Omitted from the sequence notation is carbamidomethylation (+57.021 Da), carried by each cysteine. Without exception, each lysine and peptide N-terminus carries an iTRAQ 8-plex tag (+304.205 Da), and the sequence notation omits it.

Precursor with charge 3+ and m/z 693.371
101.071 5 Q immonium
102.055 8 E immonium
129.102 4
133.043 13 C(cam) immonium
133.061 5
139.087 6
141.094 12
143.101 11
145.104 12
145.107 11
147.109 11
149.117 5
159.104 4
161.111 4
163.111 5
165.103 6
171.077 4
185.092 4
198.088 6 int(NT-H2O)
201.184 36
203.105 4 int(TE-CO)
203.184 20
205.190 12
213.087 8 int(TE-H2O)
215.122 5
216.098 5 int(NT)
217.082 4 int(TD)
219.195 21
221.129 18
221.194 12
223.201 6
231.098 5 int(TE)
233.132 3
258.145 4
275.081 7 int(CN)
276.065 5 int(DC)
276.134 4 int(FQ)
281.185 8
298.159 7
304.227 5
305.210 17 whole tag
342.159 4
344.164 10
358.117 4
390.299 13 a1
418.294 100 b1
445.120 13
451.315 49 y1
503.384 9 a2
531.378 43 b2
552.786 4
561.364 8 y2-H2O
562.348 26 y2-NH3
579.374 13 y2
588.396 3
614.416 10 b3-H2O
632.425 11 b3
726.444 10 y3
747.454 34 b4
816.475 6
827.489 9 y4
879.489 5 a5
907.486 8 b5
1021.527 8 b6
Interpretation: LLTDCNTETFQK (99%)
Modified residues: only the fixed ones
Elemental formula: C76[13C]14H148N22[15N]2O29S
Explained intensity: 59%
Cleavages seen: 10 of 11
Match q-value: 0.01
Order not shown by the fragments: T7-E8

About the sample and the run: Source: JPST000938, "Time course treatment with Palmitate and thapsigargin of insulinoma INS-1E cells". Sample organism: Rattus rattus. Experimental condition: material: INS-1E insulinoma cells; strain: INS-1E. Digested with trypsin. MS/MS on LTQ Orbitrap Velos, fragmentation by HCD.